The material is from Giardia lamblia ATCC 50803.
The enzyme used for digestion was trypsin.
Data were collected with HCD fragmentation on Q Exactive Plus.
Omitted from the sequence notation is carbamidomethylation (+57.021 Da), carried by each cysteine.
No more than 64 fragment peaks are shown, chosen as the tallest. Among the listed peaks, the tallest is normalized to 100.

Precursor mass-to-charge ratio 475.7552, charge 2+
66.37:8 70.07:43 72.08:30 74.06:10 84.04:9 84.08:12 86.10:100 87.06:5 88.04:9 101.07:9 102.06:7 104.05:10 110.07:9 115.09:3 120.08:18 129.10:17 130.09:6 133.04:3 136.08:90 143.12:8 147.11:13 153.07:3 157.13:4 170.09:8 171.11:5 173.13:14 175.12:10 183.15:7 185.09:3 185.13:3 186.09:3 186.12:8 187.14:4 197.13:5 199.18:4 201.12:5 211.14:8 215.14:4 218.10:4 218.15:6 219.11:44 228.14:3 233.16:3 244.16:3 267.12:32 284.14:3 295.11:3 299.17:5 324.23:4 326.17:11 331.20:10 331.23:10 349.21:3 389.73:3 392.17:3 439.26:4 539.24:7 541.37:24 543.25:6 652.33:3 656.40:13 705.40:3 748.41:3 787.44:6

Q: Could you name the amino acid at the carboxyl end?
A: K, lysine.

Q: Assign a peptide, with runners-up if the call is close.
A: YMDPIIAK
ID confidence: 99%

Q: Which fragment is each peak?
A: 70.07 [immonium P], 84.08 [immonium K-NH3], 86.10 [immonium L/I], 88.04 [immonium D], 104.05 [immonium M], 129.10 [y1-H2O], 130.09 [y1-NH3], 136.08 [immonium Y], 147.11 [y1], 157.13 [internal-IA-CO], 183.15 [internal-PI-CO], 185.13 [internal-IA], 201.12 [y2-NH3], 211.14 [internal-PI], 218.15 [y2], 267.12 [a2], 295.11 [b2], 324.23 [internal-PII], 326.17 [internal-DPI], 331.23 [y3], 439.26 [internal-DPII], 541.37 [y5], 656.40 [y6], 787.44 [y7]